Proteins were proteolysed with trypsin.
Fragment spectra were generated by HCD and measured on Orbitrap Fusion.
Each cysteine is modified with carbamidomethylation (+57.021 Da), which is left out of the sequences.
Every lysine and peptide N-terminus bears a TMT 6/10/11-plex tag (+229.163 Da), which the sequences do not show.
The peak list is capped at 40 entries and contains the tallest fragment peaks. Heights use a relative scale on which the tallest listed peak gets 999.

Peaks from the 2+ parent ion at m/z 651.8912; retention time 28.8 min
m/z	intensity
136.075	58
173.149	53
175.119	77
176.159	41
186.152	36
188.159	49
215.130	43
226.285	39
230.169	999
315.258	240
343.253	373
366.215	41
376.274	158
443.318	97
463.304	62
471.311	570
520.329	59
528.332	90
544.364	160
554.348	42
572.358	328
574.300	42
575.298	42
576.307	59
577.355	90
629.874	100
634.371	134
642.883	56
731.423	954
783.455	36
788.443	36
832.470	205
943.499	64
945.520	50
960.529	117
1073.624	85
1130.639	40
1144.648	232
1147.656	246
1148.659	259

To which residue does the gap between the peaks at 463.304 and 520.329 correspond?
Spacing 57.025 -> glycine (G), residue mass 57.021.

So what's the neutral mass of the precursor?
1301.768 Da, found by subtracting 1.00728 from the m/z and multiplying the difference by 2.

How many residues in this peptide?
Length: 9 residues.

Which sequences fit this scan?
#1 LQTPGGGSK | secure

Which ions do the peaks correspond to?
y1+ at 376.274 | y2+ at 463.304 | y3+ at 520.329 | y5+ at 634.371 | y6+ at 731.423 | y6++ at 366.215 | y7+ at 832.470 | y8+ at 960.529 | b1+ at 343.253 | b2+ at 471.311 | b3+ at 572.358 | b6+ at 783.455 | y8-NH3+ at 943.499 | b3-H2O+ at 554.348 | a1+ at 315.258 | a2+ at 443.318 | a3+ at 544.364 | prec-H2O++ at 642.883 | cleaved tag at 230.169

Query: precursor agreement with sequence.
The error is -2.3 ppm relative to the theoretical m/z of 651.8927.